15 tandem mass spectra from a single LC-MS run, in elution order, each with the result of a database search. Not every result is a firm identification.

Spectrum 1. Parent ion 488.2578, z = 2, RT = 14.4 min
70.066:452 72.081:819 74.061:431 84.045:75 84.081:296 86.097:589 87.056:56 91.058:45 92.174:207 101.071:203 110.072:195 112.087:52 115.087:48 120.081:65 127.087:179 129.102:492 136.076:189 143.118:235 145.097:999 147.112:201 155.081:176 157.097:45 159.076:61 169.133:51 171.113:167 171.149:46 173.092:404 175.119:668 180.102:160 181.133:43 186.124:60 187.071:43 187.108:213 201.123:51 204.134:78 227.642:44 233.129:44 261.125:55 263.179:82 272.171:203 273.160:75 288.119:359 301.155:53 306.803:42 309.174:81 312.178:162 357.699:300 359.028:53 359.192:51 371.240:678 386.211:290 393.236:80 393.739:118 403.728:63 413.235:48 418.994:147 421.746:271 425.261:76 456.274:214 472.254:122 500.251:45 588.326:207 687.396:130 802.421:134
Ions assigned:
- 72.081: Imm-V
- 74.061: a1
- 86.097: Imm-L/I
- 110.072: Imm-H
- 112.087: Imm-R-NH3
- 136.076: Imm-Y
- 145.097: a2
- 155.081: b2-H2O
- 159.076: internal AD-CO
- 173.092: b2
- 175.119: y1
- 187.071: internal AD
- 288.119: b3
- 312.178: y2
- 425.261: y3
- 588.326: y4
- 687.396: y5
- 802.421: y6
Candidates, best first:
- TADVYLHR as its M+1 isotope, 0.99
PTMs: none; Theoretical neutral mass: 973.4981 Da; Cleavages seen: 6 of 7; Measured neutral mass: 974.501 Da (M+1 peak); Residues the ladder does not order: T1-A2

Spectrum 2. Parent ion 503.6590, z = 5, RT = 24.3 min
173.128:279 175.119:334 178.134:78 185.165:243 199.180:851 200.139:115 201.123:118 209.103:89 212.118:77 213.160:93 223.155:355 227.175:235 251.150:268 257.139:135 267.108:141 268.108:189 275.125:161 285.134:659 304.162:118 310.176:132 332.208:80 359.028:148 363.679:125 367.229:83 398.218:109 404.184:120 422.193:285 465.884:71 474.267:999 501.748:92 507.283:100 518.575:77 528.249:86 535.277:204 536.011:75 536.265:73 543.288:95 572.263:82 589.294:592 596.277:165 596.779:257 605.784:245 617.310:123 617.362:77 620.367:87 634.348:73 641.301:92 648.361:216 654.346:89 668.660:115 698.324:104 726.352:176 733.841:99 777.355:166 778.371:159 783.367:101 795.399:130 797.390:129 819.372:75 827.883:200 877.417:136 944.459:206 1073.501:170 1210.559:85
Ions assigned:
- 173.128: internal VT-CO
- 175.119: y1
- 185.165: internal IV-CO
- 199.180: a2
- 201.123: internal VT
- 209.103: internal AH
- 213.160: internal IV
- 223.155: internal HI-CO
- 227.175: b2
- 251.150: internal HI
- 257.139: internal FH-CO
- 267.108: internal HE
- 275.125: internal HH
- 285.134: internal FH
- 304.162: y2
- 363.679: y6++
- 398.218: internal LFH
- 422.193: internal FHH
- 465.884: y12+++
- 474.267: y4
- 518.575: y14+++
- 528.249: y9-H2O++
- 535.277: internal LFHH
- 572.263: y5-NH3
- 589.294: y5
- 596.779: y10-H2O++
- 605.784: y10++
- 620.367: a5
- 641.301: y11++
- 648.361: b5
- 668.660: y18+++
- 698.324: y12++
- 726.352: y6
- 733.841: y13++
- 777.355: y14++
- 797.390: y7
- 819.372: y15-NH3++
- 827.883: y15++
- 877.417: y16++
- 944.459: y8
- 1073.501: y9
- 1210.559: y10
Candidates, best first:
- LLFHHIVTSANAHEFAHN[+0.9840]GIER, 0.99
PTMs: deamidation on N18; Theoretical neutral mass: 2513.2564 Da; Cleavages seen: 18 of 21; Measured neutral mass: 2513.259 Da; Residues the ladder does not order: F3-H4, G19-I20

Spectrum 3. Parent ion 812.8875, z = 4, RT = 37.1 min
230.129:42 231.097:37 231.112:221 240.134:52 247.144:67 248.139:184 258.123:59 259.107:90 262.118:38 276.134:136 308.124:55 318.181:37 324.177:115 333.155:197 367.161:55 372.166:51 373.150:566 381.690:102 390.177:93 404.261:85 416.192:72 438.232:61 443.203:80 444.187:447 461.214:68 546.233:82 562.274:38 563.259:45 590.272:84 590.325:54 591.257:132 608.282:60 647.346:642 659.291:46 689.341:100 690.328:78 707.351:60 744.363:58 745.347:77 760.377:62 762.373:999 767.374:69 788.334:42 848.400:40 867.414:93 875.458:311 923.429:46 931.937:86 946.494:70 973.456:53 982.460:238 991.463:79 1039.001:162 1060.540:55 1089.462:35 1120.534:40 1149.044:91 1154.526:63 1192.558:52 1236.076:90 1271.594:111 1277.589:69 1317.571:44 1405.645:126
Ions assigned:
- 231.097: internal TE
- 247.144: internal FV
- 248.139: a2
- 258.123: b2-H2O
- 259.107: b2-NH3
- 262.118: internal FN
- 276.134: b2
- 308.124: internal SGY
- 318.181: internal AFV
- 324.177: y6++
- 333.155: internal FNA
- 372.166: b3-H2O
- 373.150: b3-NH3
- 381.690: y7++
- 390.177: b3
- 404.261: y3
- 438.232: y8++
- 443.203: b4-H2O
- 444.187: b4-NH3
- 461.214: b4
- 590.272: b5-H2O
- 590.325: y5
- 591.257: b5-NH3
- 608.282: b5
- 647.346: y6
- 689.341: b6-H2O
- 690.328: b6-NH3
- 707.351: b6
- 744.363: y7-H2O
- 745.347: y7-NH3
- 760.377: b7-H2O
- 762.373: y7
- 767.374: y15++
- 848.400: b8-NH3
- 867.414: y17++
- 875.458: y8
- 923.429: y18-NH3++
- 931.937: y18++
- 946.494: y9
- 973.456: y19-H2O++
- 982.460: y19++
- 991.463: b10-H2O
- 1039.001: y20++
- 1060.540: y10
- 1120.534: y21++
- 1149.044: y22++
- 1154.526: b11-H2O
- 1192.558: y23++
- 1236.076: y24++
- 1271.594: y25++
- 1277.589: y12
- 1405.645: y14
Candidates, best first:
- QFNAFVASSGYLTEAEKGAGC[+57.0215]NAIN[+0.9840]GGETKR, 0.99
PTMs: carbamidomethylation on C21 and deamidation on N25; Theoretical neutral mass: 3247.5204 Da; Cleavages seen: 23 of 30; Measured neutral mass: 3247.521 Da; Residues the ladder does not order: Q1-F2, A15-E16, G18-A19, G20-C21, G27-E28, T29-R31

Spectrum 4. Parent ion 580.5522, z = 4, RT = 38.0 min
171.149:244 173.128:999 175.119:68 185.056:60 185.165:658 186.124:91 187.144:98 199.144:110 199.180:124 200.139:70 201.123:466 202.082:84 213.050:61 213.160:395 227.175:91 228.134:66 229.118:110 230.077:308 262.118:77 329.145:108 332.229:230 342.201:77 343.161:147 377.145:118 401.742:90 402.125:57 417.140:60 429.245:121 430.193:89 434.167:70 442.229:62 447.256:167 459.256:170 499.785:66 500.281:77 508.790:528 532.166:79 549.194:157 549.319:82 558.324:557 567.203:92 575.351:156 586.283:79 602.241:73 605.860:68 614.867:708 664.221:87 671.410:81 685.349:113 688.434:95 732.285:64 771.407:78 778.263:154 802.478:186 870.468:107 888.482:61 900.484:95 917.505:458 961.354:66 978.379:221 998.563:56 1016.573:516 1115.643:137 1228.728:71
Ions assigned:
- 171.149: internal VV-CO
- 173.128: a2
- 185.165: internal LV-CO
- 186.124: internal GK
- 199.144: internal VV
- 199.180: internal IL-CO
- 200.139: internal LN-CO
- 201.123: b2
- 202.082: internal ND-CO
- 213.160: internal LV
- 227.175: internal IL
- 228.134: internal LN
- 229.118: internal DI
- 230.077: internal ND
- 262.118: internal FN
- 329.145: internal VDN
- 332.229: y3
- 342.201: internal DIL
- 343.161: internal LND
- 377.145: internal FND
- 401.742: y7++
- 402.125: internal NDN[+0.9840]G
- 429.245: y4-H2O
- 430.193: b4
- 434.167: internal N[+0.9840]GFN
- 442.229: internal VDNL
- 447.256: y4
- 459.256: y8++
- 499.785: y9-H2O++
- 500.281: y9-NH3++
- 508.790: y9++
- 549.319: y10-H2O++
- 558.324: y10++
- 575.351: y5
- 602.241: b6
- 605.860: y11-H2O++
- 614.867: y11++
- 671.410: y12++
- 688.434: y6
- 732.285: b7-NH3
- 802.478: y7
- 900.484: y8-NH3
- 917.505: y8
- 961.354: b9-NH3
- 978.379: b9
- 998.563: y9-H2O
- 1016.573: y9
- 1115.643: y10
- 1228.728: y11
Candidates, best first:
- SLNDN[+0.9840]GFNDILVVDNLKDGKK, 0.80
Measured neutral mass: 2318.180 Da

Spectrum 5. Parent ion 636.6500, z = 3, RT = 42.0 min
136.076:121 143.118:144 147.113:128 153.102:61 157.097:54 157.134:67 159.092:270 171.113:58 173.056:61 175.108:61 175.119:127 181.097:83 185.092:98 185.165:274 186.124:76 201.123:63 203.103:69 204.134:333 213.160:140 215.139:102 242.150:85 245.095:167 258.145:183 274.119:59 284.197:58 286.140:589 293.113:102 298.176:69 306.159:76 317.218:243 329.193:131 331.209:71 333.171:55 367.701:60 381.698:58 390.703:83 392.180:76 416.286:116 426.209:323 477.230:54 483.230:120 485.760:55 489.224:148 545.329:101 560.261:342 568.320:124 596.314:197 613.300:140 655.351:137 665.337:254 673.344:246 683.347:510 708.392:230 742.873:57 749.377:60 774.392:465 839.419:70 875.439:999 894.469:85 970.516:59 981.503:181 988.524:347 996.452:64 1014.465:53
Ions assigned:
- 136.076: Imm-Y
- 147.113: y1
- 159.092: Imm-W
- 186.124: y2-H2O
- 204.134: y2
- 258.145: internal GIS
- 286.140: internal N[+0.9840]GI
- 298.176: internal ISP
- 317.218: y3
- 333.171: b7-H2O++
- 381.698: b8-H2O++
- 390.703: b8++
- 392.180: internal YEV
- 416.286: y4
- 426.209: b4
- 483.230: b5
- 545.329: y5
- 568.320: a6
- 596.314: b6
- 613.300: y10++
- 655.351: a7
- 665.337: b7-H2O
- 683.347: b7
- 708.392: y6
- 894.469: y7
- 981.503: y8
- 996.452: b10-H2O
- 1014.465: b10
Candidates, best first:
- RPGN[+0.9840]GISPM[+15.9949]SWYEVLGK, 0.90
PTMs: deamidation on N4 and oxidation on M9; Theoretical neutral mass: 1906.9247 Da; Cleavages seen: 13 of 16; Measured neutral mass: 1906.928 Da; Residues the ladder does not order: R1-N4

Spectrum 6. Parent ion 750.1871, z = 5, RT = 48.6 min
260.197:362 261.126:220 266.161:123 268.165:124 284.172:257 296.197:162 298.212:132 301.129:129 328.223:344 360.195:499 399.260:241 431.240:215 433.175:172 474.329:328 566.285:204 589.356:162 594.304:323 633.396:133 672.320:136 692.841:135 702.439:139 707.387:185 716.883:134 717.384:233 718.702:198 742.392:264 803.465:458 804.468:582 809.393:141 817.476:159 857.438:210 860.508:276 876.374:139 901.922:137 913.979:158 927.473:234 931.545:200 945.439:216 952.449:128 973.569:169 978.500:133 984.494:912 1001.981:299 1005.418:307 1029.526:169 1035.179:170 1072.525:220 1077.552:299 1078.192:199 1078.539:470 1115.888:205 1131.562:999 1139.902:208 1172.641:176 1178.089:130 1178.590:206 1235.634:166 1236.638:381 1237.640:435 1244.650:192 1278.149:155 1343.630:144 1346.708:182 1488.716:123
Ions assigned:
- 260.197: y2
- 298.212: internal IIA
- 328.223: b3
- 399.260: b4
- 474.329: y4
- 589.356: y5
- 702.439: y6
- 718.702: y20+++
- 742.392: y14++
- 857.438: y16++
- 860.508: y8
- 913.979: y17++
- 931.545: y9
- 978.500: y18++
- 1035.179: y28+++
- 1077.552: y20++
- 1078.192: y29+++
- 1115.888: y30+++
- 1178.089: y22++
- 1178.590: y22++ isotope
- 1278.149: y24++
- 1346.708: y13
Candidates, best first:
- TIIAIETFYHSLNSPTELTEHGDDKASAIDTIIK as its M+3 isotope, 0.95
PTMs: none; Theoretical neutral mass: 3742.8942 Da; Cleavages seen: 18 of 33; Measured neutral mass: 3745.899 Da (M+3 peak); Residues the ladder does not order: T1-I3, T7-H10, S11-L12, N13-S14, P15-T16, T19-E20, G22-K25, S27-A28, T31-I32, I33-K34

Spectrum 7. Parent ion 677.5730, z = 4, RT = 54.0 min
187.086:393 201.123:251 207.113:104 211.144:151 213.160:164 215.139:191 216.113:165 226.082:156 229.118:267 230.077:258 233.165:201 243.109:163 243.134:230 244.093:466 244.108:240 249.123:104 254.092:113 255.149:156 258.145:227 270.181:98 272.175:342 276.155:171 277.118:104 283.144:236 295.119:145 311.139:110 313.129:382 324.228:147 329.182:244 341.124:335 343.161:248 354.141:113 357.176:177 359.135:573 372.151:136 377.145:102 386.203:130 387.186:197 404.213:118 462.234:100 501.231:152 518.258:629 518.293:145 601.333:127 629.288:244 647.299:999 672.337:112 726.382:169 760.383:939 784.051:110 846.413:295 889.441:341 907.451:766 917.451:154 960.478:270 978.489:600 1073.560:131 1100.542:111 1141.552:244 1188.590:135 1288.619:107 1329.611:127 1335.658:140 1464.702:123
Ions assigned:
- 201.123: internal ID-CO
- 215.139: internal LE-CO
- 216.113: internal GW-CO
- 226.082: internal EN-H2O
- 229.118: internal ID
- 230.077: internal DN
- 243.109: internal NQ
- 243.134: internal LE
- 244.093: internal EN
- 244.108: internal GW
- 249.123: internal EF-CO
- 258.145: y2-H2O
- 276.155: y2
- 277.118: internal EF
- 283.144: internal FY-CO
- 311.139: internal FY
- 341.124: b3-H2O
- 343.161: internal IDN
- 354.141: internal ENQ-H2O
- 357.176: internal LEN
- 359.135: b3
- 372.151: internal ENQ
- 377.145: internal DNF
- 386.203: y3-H2O
- 387.186: y3-NH3
- 404.213: y3
- 462.234: internal FKAD
- 501.231: y4-NH3
- 518.258: y4
- 629.288: y5-H2O
- 647.299: y5
- 760.383: y6
- 889.441: y7-H2O
- 907.451: y7
- 960.478: y8-H2O
- 978.489: y8
- 1141.552: y9
- 1288.619: y10
Candidates, best first:
- N[+0.9840]GWIDNFKADKEFYAFLENQEK, 0.85
PTMs: deamidation on N1; Theoretical neutral mass: 2706.2602 Da; Cleavages seen: 10 of 21; Measured neutral mass: 2706.263 Da; Residues the ladder does not order: N1-W3, I4-E12, E21-K22

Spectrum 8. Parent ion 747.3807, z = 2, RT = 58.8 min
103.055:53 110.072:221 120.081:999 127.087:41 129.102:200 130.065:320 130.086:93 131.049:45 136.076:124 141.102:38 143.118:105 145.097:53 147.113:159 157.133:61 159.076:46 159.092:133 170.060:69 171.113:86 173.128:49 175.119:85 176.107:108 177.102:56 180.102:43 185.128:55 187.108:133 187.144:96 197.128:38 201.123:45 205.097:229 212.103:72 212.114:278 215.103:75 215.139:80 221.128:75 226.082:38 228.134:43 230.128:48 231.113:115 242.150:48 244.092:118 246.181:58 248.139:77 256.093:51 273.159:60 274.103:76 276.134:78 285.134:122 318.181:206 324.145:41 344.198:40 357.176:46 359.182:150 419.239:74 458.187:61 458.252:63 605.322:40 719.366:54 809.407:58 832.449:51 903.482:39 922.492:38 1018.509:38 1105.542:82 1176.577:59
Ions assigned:
- 129.102: y1-H2O
- 130.086: y1-NH3
- 147.113: y1
- 187.108: a2
- 215.103: b2
- 246.181: y2
- 458.187: b4
- 809.407: y7
- 922.492: y8
Candidates, best first:
- DVNELISELSM[+15.9949]VK as its M+1 isotope, 0.80
Measured neutral mass: 1492.747 Da (M+1 peak)

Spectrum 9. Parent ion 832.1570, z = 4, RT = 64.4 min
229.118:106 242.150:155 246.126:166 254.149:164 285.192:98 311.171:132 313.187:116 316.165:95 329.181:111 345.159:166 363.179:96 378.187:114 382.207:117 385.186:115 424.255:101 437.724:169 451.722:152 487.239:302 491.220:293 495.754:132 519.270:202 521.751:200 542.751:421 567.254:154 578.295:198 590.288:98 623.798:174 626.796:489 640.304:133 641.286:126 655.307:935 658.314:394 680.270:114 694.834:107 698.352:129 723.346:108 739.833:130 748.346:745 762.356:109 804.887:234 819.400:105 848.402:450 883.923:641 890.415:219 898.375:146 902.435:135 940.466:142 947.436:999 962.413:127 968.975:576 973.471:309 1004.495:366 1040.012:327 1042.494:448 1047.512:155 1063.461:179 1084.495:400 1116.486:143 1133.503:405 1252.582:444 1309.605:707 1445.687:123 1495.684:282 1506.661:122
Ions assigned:
- 242.150: b3
- 311.171: b4-H2O
- 313.187: internal IAAG
- 316.165: internal PFA
- 329.181: b4
- 345.159: internal AC[+57.0215]I
- 363.179: internal GPAH
- 519.270: y4
- 542.751: y10++
- 626.796: y12++
- 640.304: b8-H2O
- 641.286: b8-NH3
- 655.307: y13++
- 658.314: b8
- 739.833: y14-NH3++
- 748.346: y14++
- 762.356: y6
- 804.887: y15++
- 848.402: y16++
- 883.923: y17++
- 890.415: y8
- 902.435: b10
- 940.466: y18++
- 947.436: y9
- 968.975: y19++
- 973.471: b11
- 1004.495: y20++
- 1040.012: y21++
- 1084.495: y10
- 1116.486: b12-NH3
- 1133.503: b12
- 1252.582: y12
- 1309.605: y13
- 1445.687: b16
- 1495.684: y14
Candidates, best first:
- LAGSSGANPFAC[+57.0215]IAAGIASLWGPAHGGANEAC[+57.0215]LR as its M+1 isotope, 0.99
PTMs: carbamidomethylation on C12 and carbamidomethylation on C32; Theoretical neutral mass: 3323.5928 Da; Cleavages seen: 21 of 33; Measured neutral mass: 3324.599 Da (M+1 peak); Residues the ladder does not order: L1-G3, S5-N8, P9-F10, P23-A24, G27-A28, N29-E30, A31-R34

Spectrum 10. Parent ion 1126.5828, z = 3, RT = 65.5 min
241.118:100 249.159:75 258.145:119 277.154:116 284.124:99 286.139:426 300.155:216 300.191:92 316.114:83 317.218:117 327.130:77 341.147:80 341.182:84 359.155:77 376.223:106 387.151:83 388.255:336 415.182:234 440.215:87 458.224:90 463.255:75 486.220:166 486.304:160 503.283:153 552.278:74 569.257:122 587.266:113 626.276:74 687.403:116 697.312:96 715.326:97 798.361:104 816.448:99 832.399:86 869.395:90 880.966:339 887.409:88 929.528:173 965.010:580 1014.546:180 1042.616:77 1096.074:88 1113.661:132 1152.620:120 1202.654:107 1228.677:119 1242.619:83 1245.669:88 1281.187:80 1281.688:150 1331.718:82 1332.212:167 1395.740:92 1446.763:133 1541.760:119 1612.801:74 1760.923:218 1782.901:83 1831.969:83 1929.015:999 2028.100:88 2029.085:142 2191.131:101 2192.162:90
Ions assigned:
- 249.159: internal IY-CO
- 258.145: a3
- 277.154: internal IY
- 286.139: b3
- 300.155: internal AVE
- 300.191: y3-NH3
- 317.218: y3
- 359.155: internal EATG
- 376.223: internal VIY
- 388.255: y4
- 415.182: b4
- 458.224: a5
- 463.255: internal SVIY
- 486.220: b5
- 503.283: y5
- 569.257: b6-H2O
- 587.266: b6
- 626.276: b7-H2O
- 687.403: y7
- 697.312: b8-H2O
- 715.326: b8
- 798.361: b9-H2O
- 816.448: y8
- 869.395: b10-H2O
- 880.966: y16++
- 887.409: b10
- 929.528: y9
- 965.010: y18++
- 1014.546: y19++
- 1042.616: y10
- 1096.074: y20++
- 1113.661: y11
- 1152.620: y21++
- 1228.677: y12
- 1245.669: y23++
- 1281.187: y24++
- 1281.688: y24++ isotope
- 1331.718: y25++
- 1332.212: y25++ isotope
- 1395.740: y27++
- 1760.923: y16
- 1831.969: y17
- 1929.015: y18
- 2191.131: y20
Candidates, best first:
- DAVEATGATASVIYVPAPFC[+57.0215]KDAILEAIDAGIK as its M+1 isotope, 0.99
PTMs: carbamidomethylation on C20; Theoretical neutral mass: 3375.7272 Da; Cleavages seen: 22 of 32; Measured neutral mass: 3376.727 Da (M+1 peak); Residues the ladder does not order: D1-V3, G7-A8, S11-V12, P18-K21, A27-I28, G31-K33

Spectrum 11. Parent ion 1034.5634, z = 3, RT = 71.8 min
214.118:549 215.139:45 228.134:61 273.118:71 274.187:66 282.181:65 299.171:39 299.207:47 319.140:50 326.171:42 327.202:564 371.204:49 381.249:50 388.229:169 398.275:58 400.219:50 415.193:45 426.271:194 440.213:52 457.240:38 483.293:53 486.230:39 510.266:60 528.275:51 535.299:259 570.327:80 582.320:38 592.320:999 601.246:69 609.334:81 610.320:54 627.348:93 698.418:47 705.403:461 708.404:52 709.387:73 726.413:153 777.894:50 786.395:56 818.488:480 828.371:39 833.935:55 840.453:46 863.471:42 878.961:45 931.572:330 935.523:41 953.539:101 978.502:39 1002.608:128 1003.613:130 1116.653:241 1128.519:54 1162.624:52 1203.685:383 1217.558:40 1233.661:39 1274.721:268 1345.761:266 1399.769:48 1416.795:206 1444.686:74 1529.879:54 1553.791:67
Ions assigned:
- 214.118: b2
- 215.139: internal IT
- 228.134: internal NI
- 273.118: internal ASN
- 274.187: y2
- 299.171: internal NAI
- 299.207: a3
- 319.140: internal GFN
- 327.202: b3
- 371.204: y3-NH3
- 388.229: y3
- 398.275: a4
- 426.271: b4
- 483.293: b5
- 535.299: y4
- 570.327: b6
- 592.320: y5
- 609.334: b7-H2O
- 610.320: b7-NH3
- 627.348: b7
- 698.418: a8
- 705.403: y6
- 708.404: b8-H2O
- 709.387: b8-NH3
- 726.413: b8
- 818.488: y7
- 840.453: b10
- 931.572: y8
- 935.523: b11-H2O
- 953.539: b11
- 1002.608: y9
- 1003.613: y9 isotope
- 1116.653: y10
- 1203.685: y11
- 1274.721: y12
- 1345.761: y13
- 1399.769: y14-NH3
- 1416.795: y14
- 1529.879: y15
- 1553.791: b17-H2O
Candidates, best first:
- VNIVGSGVGGITETDATLAAASNAILLGFNVR as its M+1 isotope, 0.99
PTMs: none; Theoretical neutral mass: 3099.6564 Da; Cleavages seen: 23 of 31; Measured neutral mass: 3100.668 Da (M+1 peak); Residues the ladder does not order: V1-N2, T12-T17, V31-R32

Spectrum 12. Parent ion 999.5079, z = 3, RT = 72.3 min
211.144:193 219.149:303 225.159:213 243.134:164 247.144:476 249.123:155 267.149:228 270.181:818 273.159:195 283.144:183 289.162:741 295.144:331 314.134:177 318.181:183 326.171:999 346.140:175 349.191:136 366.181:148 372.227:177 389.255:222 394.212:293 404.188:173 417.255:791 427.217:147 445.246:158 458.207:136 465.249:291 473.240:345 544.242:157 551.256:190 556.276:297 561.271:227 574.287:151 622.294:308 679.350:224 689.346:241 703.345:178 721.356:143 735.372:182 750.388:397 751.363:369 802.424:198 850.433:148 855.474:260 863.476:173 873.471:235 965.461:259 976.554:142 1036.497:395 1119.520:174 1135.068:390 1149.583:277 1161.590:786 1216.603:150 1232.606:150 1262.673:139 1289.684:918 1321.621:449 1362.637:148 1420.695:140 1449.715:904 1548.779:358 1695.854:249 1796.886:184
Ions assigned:
- 225.159: b2-NH3
- 551.256: b9-H2O++
- 751.363: y7
- 850.433: y8
- 965.461: y9
- 1036.497: y10
- 1119.520: b9
- 1149.583: y11
- 1232.606: b10
- 1262.673: y12
Candidates, best first:
- KIDEDLFEELEEQLLIADVGMDTTVK as its M+3 isotope, 0.90
PTMs: none; Theoretical neutral mass: 2992.4839 Da; Cleavages seen: 8 of 25; Measured neutral mass: 2995.502 Da (M+3 peak); Residues the ladder does not order: K1-E9, E11-L14, G20-K26
Looks chimeric with: KAVVFFYPLDFTFVC[+57.0215]PSELIAFDNR (3+), giving y2 289.162, y3 404.188, y5 622.294, b7 855.474, y10 1161.590, y11 1321.621, y12 1420.695

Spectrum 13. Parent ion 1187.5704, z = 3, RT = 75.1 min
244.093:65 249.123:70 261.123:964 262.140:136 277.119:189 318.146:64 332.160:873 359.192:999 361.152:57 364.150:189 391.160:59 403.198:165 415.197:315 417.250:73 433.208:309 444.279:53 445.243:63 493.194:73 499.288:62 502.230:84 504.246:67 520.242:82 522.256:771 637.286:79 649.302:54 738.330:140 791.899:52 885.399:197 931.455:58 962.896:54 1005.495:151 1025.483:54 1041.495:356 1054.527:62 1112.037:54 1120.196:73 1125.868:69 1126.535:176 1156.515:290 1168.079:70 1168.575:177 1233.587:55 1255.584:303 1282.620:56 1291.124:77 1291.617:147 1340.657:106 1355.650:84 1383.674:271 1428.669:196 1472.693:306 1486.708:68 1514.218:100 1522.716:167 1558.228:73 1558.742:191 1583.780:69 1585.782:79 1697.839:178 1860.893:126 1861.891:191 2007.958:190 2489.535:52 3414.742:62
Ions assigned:
- 244.093: internal EN
- 249.123: internal FT
- 261.123: internal PY
- 262.140: y2
- 277.119: internal FE
- 332.160: internal APY
- 359.192: y3
- 361.152: y6-NH3++
- 364.150: internal SFE
- 391.160: internal FEN
- 403.198: internal APYA
- 417.250: a4
- 433.208: internal PYAT
- 445.243: b4
- 504.246: y4-H2O
- 520.242: internal PYATS
- 522.256: y4
- 637.286: y5
- 738.330: y6
- 885.399: y7
- 1041.495: y9
- 1125.868: y29+++
- 1156.515: y10
- 1168.079: y20++
- 1168.575: y20++ isotope
- 1233.587: y21++
- 1255.584: y11
- 1383.674: y12
- 1428.669: y24++
- 1514.218: y26-NH3++
- 1522.716: y26++
- 1558.228: y27++
- 1558.742: y27++ isotope
- 1583.780: y14
- 1697.839: y15
- 1860.893: y16
- 1861.891: y16 isotope
- 2007.958: y17
Candidates, best first:
- IAPYATSFENMLDVFYNTVKVDGVFTDYPDK as its M+1 isotope, 0.95
PTMs: none; Theoretical neutral mass: 3558.6905 Da; Cleavages seen: 20 of 30; Measured neutral mass: 3559.689 Da (M+1 peak); Residues the ladder does not order: I1-A2, P3-Y4, T6-S7, F8-N10, L12-V14, T18-V19, G23-V24, D30-K31

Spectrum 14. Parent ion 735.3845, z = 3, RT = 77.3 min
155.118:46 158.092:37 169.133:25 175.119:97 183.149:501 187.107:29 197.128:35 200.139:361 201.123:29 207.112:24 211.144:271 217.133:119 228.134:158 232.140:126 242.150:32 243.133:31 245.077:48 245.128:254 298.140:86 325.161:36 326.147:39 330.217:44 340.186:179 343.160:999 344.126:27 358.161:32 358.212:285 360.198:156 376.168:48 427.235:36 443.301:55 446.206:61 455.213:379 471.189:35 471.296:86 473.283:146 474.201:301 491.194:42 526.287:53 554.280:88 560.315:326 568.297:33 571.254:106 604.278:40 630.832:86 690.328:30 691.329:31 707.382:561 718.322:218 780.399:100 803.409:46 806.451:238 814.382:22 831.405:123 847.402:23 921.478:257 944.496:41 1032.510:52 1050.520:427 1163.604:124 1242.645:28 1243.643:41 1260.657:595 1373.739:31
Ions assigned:
- 158.092: y1-NH3
- 175.119: y1
- 183.149: internal LP-CO
- 200.139: a2
- 201.123: internal SI
- 211.144: internal LP
- 217.133: internal PF-CO
- 228.134: b2
- 232.140: y2
- 242.150: internal IQ
- 243.133: internal IE
- 245.077: internal ED
- 245.128: internal PF
- 340.186: internal PIE
- 343.160: b3
- 344.126: internal DMP
- 358.161: internal IED
- 358.212: internal PFL
- 360.198: y3
- 376.168: internal MPF
- 446.206: a4
- 455.213: internal PIED
- 471.296: internal PFLL
- 473.283: y4
- 474.201: b4
- 491.194: internal DMPF
- 554.280: internal PIEDV
- 560.315: y5
- 571.254: b5
- 630.832: y11++
- 690.328: a6
- 707.382: y6
- 718.322: b6
- 803.409: a7
- 806.451: y7
- 831.405: b7
- 921.478: y8
- 944.496: b8
- 1032.510: y9-H2O
- 1050.520: y9
- 1163.604: y10
- 1242.645: y11-H2O
- 1243.643: y11-H2O isotope
- 1260.657: y11
- 1373.739: y12
Candidates, best first:
- [+57.0215]-AVDMPFLLPIEDVFSIQGR, 0.70
Measured neutral mass: 2203.132 Da

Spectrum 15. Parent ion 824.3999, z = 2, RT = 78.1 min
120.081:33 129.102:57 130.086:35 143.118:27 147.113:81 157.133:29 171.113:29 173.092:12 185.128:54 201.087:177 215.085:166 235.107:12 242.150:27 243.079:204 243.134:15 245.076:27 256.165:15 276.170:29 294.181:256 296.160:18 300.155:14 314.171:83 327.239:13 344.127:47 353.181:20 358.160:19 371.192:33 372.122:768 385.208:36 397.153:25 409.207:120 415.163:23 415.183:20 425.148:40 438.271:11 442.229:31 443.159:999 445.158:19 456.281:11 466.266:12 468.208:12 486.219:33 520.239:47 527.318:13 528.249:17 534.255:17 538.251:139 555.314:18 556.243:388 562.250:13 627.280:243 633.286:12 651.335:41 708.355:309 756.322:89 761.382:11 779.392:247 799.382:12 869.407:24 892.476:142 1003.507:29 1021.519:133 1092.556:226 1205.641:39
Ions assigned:
- 120.081: Imm-F
- 129.102: y1-H2O
- 130.086: y1-NH3
- 143.118: internal GI-CO
- 147.113: y1
- 157.133: internal AL-CO
- 171.113: internal GI
- 173.092: internal EA-CO
- 185.128: internal AL
- 201.087: internal EA
- 215.085: a2
- 242.150: internal IAG
- 243.079: b2
- 243.134: internal EI
- 245.076: internal ED
- 256.165: internal ALA
- 276.170: y2-H2O
- 294.181: y2
- 296.160: internal EAL-H2O
- 300.155: internal VEA
- 314.171: internal EAL
- 344.127: a3
- 358.160: internal IED
- 371.192: internal EIAG
- 372.122: b3
- 385.208: internal EALA
- 409.207: y3
- 415.163: a4
- 415.183: internal GIED
- 425.148: b4-H2O
- 443.159: b4
- 520.239: y4-H2O
- 528.249: a5
- 538.251: y4
- 556.243: b5
- 627.280: b6
- 651.335: y5
- 708.355: y6
- 756.322: b7
- 761.382: y7-H2O
- 779.392: y7
- 869.407: b8
- 892.476: y8
- 1003.507: y9-H2O
- 1021.519: y9
- 1092.556: y10
- 1205.641: y11
Candidates, best first:
- C[+39.9949]VEALAEIAGIEDFK, 0.75
Measured neutral mass: 1646.785 Da

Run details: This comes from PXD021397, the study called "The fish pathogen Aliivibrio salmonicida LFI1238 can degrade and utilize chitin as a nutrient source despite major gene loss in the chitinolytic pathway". The material is from Aliivibrio salmonicida LFI1238. Conditions of this sample: strain: LFI1238; medium: minimal medium with 1% beta-chitin as sole carbon source; time: mid-exponential phase. The peptides result from digestion with trypsin. These are HCD spectra acquired on Q Exactive.